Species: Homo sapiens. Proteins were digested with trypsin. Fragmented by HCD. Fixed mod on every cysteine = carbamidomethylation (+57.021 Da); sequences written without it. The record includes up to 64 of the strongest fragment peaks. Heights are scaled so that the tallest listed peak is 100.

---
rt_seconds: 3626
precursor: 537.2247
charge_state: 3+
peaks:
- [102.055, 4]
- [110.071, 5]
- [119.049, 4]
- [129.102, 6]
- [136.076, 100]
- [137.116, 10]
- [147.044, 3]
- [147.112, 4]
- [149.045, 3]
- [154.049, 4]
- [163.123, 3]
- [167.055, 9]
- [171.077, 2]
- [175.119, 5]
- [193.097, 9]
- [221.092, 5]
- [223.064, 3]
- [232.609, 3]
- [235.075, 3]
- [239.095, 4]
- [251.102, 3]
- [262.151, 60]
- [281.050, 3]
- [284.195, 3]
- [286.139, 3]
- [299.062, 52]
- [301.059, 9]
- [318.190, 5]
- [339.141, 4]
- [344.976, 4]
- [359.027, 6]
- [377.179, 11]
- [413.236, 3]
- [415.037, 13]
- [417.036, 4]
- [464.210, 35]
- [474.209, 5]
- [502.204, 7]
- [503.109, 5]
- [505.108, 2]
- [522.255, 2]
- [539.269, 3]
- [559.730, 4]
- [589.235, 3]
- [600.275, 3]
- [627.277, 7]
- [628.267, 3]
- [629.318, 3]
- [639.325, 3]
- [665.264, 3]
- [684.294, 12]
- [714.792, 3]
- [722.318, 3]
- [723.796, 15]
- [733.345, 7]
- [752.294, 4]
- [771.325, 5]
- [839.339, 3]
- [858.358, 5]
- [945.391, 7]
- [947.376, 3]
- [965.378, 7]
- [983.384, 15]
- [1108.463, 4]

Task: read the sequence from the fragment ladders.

The precursor appears at m/z 537.2247 with charge 3+; its neutral mass is 1608.652 Da.

The y ions, taken from the C-terminus, build up from water plus a proton (19.018):
y1 175.119: +156.101 = R
y2 262.151: +87.032 = S
y3 377.179: +115.028 = perhaps D
y4 464.210: +87.031 = S
y5 627.277: +163.067 = Y
y6 684.294: +57.017 = G
y7 771.325: +87.031 = S
y8 858.358: +87.033 = S
y9 945.391: +87.033 = S
y10 1108.463: +163.072 = Y
What is left from the last y ion to MH+: 501.20 = a gap, not read here

Here is the b series, read from the N-terminus and starting from a proton (1.007):
b2 221.092: +220.085 = a gap that could be G + Y
b? 502.204: +281.112 = a gap, not read here
b? 665.264: +163.060 = Y
b? 752.294: +87.030 = S
b? 839.339: +87.045 = S
b? 983.384: +144.045 = a gap that could be G + S

These singly charged ions give only part of the sequence: [220.085][281.112]YSSSGYS[115.028]SR.

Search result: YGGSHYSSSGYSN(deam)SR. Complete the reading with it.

220.085 = YG (calculated 220.085)
281.112 = GSH (calculated 281.112)
115.028 = N(deam) (calculated 115.027)
Its calculated mass is 1608.644 Da, and the precursor gives 1608.652.

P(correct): 0.99
Marked peaks:
mz,ion
136.076,imm(Y)
262.151,y2
464.210,y4
723.796,y14^2
983.384,b10
684.294,y6
377.179,y3
193.097,a2
945.391,y9
965.378,b10-H2O
502.204,b5
627.277,y5
771.325,y7
221.092,b2
110.071,imm(H)
474.209,a5
175.119,y1
858.358,y8
1108.463,y10
339.141,internal-GGSH
752.294,b7
714.792,y14-H2O^2
251.102,internal-YS
232.609,y4^2
665.264,b6
839.339,b8